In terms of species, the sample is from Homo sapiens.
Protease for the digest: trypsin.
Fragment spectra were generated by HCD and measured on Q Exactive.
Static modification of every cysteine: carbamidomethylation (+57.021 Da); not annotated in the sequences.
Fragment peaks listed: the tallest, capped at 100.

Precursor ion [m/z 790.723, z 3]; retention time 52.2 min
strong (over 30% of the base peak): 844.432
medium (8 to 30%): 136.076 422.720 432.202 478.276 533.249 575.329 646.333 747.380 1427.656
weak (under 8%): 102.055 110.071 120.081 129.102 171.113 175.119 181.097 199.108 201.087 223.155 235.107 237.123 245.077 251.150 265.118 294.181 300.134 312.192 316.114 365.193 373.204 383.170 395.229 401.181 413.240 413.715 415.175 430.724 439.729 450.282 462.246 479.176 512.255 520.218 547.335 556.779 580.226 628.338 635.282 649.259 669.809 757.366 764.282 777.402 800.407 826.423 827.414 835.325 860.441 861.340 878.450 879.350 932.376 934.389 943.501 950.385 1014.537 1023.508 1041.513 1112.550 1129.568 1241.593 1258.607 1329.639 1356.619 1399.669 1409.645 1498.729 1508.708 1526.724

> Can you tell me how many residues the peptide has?
Length: 21 residues.

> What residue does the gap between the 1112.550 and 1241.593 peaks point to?
The match is glutamate (E): gap 129.043, residue mass 129.043.

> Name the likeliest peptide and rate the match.
HLGGIPW(ox)TYAEDAVPTLTPCR
P(correct): 0.90
Other candidates: none

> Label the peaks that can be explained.
102.055 → Imm-E
110.071 → Imm-H
136.076 → Imm-Y
171.113 → int. LG
175.119 → y1
181.097 → int. PT-H2O
199.108 → int. PT
201.087 → int. AE
223.155 → a2
235.107 → int. YA
237.123 → int. TY-CO
245.077 → int. ED
251.150 → b2
265.118 → int. TY
294.181 → int. PTL-H2O
300.134 → int. PW(ox)
312.192 → int. PTL
316.114 → int. AED
365.193 → b4
383.170 → int. PW(ox)T-H2O
401.181 → int. PW(ox)T
413.240 → int. PTLT
413.715 → y7-H2O²⁺
415.175 → y3-NH3
422.720 → y7²⁺
430.724 → b8-H2O²⁺
432.202 → y3
439.729 → b8²⁺
450.282 → a5
478.276 → b5
479.176 → int. YAED
512.255 → b9-H2O²⁺
533.249 → y4
547.335 → a6
556.779 → b10²⁺
575.329 → b6
635.282 → int. PW(ox)TYA
646.333 → y5
669.809 → b12-H2O²⁺
747.380 → y6
777.402 → b7
826.423 → y7-H2O
827.414 → y7-NH3
844.432 → y7
860.441 → b8-H2O
878.450 → b8
943.501 → y8
1014.537 → y9
1023.508 → b9-H2O
1041.513 → b9
1112.550 → b10
1129.568 → y10
1241.593 → b11
1258.607 → y11
1329.639 → y12
1356.619 → b12
1399.669 → a13
1409.645 → b13-H2O
1427.656 → b13
1498.729 → a14
1508.708 → b14-H2O
1526.724 → b14

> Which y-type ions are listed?
y1, y3, y4, y5, y6, y7, y8, y9, y10, y11 and y12.

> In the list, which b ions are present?
b2, b4, b5, b6, b7, b8, b9, b10, b11, b12, b13 and b14.